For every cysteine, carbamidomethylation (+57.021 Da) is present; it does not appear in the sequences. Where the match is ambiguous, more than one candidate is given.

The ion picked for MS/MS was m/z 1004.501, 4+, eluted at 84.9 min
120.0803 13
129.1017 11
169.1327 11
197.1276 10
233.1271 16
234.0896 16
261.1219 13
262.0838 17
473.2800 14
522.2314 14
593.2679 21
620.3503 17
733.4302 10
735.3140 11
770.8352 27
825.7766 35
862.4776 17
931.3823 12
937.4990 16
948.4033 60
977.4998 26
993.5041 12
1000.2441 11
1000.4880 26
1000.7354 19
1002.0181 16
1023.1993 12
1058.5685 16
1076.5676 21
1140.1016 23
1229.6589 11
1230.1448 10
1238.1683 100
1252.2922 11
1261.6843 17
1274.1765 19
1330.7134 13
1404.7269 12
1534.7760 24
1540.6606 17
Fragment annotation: 473.2800 = y4 | 620.3503 = y5 +F | 733.4302 = y6 +I | 862.4776 = y7 +E | 977.4998 = y8 +D | 1076.5676 = y9 +V | 1261.6843 = y11 +GK | 937.4990 = y16^2 | 1002.0181 = y17^2 +E | 1058.5685 = y18^2 +L | 1140.1016 = y19^2 +Y | 1238.1683 = y21^2 +PV | 825.7766 = y21^3 | 1330.7134 = y23^2 +NA | 1023.1993 = y26^3 +PYF | 262.0838 = b2 +CT | 948.4033 = b8 | 735.3140 = b12^2 | 1540.6606 = b13 +A | 770.8352 = b13^2 | 993.5041 = y17-NH3^2 | 1229.6589 = y21-NH3^2 | 931.3823 = b8-NH3 | 234.0896 = a2 | 1000.2441 = precursor-NH3^4 | 169.1327 = VP-CO internal | 197.1276 = VP internal | 233.1271 = PY-CO internal | 261.1219 = PY internal | 522.2314 = PYFN internal | 593.2679 = PYFNA internal | 120.0803 = F immonium | 1000.4880 = precursor-NH3^4 isotope | 1000.7354 = precursor-NH3^4 2nd isotope
Matches:
  CTTDENKVPYFNAPVYLENKEQIGKVDEIFGQLR (0.90)
Mods: only the fixed ones
Chemical formula: C179H276N46O57S
Calculated monoisotopic mass: 4013.9833 Da
Cleavages seen: 16 of 33
Protein match: H/ACA ribonucleoprotein complex subunit 1 (GAR1, Q9NY12)
Position in protein: 88-121

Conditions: The sample comes from Homo sapiens. The sample: extract: whole proteome; method: triplex SILAC (light/medium/heavy), basic reversed-phase fractionation, Q Exactive; silac mix: light lenalidomide 1 uM, medium lenalidomide 10 uM, heavy DMSO; fraction: 18. Enzymatic digestion was performed using trypsin. Ions fragmented via HCD.